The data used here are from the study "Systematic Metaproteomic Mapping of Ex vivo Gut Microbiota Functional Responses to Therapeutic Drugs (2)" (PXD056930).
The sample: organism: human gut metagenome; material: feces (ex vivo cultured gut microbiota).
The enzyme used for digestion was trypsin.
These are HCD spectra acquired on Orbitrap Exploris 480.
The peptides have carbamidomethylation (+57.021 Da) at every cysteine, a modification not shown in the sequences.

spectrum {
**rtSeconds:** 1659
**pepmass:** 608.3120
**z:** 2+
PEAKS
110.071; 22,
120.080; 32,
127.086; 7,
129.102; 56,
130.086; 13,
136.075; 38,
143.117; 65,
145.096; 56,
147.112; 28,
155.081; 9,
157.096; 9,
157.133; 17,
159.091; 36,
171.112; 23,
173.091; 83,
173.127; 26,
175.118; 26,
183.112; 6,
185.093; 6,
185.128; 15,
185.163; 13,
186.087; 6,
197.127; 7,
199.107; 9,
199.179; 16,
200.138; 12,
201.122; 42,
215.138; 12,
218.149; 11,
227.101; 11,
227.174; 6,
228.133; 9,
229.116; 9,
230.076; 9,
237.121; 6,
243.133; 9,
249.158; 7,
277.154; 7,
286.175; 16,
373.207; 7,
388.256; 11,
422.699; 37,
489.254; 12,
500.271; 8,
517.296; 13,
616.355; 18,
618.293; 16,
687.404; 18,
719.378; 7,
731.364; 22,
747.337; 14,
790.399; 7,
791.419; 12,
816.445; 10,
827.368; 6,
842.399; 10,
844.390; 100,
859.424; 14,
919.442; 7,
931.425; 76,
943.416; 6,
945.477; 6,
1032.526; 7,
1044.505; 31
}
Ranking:
  GLNDEAVEGLAK - 0.99
Theoretical neutral mass: 1214.6143 Da
Precursor error: -4.0 ppm
Intensity explained: 24%
Bonds covered: 7 of 11
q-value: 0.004
Measured neutral mass: 1214.609 Da
Peptide ends: one end was not made by the enzyme
Residues whose order the peaks leave open: G1-L2, N3-D4, A6-V7, G9-L10
Identified fragments: 129.102 = y1-H2O, 130.086 = y1-NH3, 143.117 = a2, 147.112 = y1, 171.112 = b2, 200.138 = y2-H2O, 201.122 = y2-NH3, 218.149 = y2, 388.256 = y4, 500.271 = y5-NH3, 517.296 = y5, 687.404 = y7, 816.445 = y8